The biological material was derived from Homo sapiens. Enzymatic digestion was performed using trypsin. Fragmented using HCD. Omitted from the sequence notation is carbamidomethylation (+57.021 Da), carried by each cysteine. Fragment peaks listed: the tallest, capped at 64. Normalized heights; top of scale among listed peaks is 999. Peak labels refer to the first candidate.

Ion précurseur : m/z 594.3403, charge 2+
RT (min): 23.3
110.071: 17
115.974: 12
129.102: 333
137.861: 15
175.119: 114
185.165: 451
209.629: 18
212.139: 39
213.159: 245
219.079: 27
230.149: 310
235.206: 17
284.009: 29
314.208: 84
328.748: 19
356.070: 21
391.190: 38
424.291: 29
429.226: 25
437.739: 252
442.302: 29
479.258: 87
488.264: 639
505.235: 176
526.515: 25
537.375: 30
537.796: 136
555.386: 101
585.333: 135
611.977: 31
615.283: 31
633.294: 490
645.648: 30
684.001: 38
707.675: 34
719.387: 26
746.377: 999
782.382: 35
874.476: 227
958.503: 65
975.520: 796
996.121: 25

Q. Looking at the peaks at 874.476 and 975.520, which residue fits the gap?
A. For a gap of 101.044, the match is threonine (T), with residue mass 101.048.

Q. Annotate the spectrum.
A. y1 175.119; a2 185.165; internal TK-H2O 212.139; b2 213.159; internal TK 230.149; b3 314.208; y3 391.190; b4-H2O 424.291; y7-NH3++ 429.226; y7++ 437.739; b4 442.302; y8-H2O++ 479.258; y8++ 488.264; y4 505.235; b5-H2O 537.375; y9++ 537.796; b5 555.386; prec-H2O++ 585.333; y5-H2O 615.283; y5 633.294; y6 746.377; y7 874.476; y8 975.520

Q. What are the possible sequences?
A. LVTKLQNSER
Match probability: 99%

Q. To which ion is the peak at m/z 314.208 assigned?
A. m/z 314.208 = b3; the first 3 residues (LVT), charge 1+.

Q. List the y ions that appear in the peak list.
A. y1, y3, y4, y5, y6, y7, y8 and y9.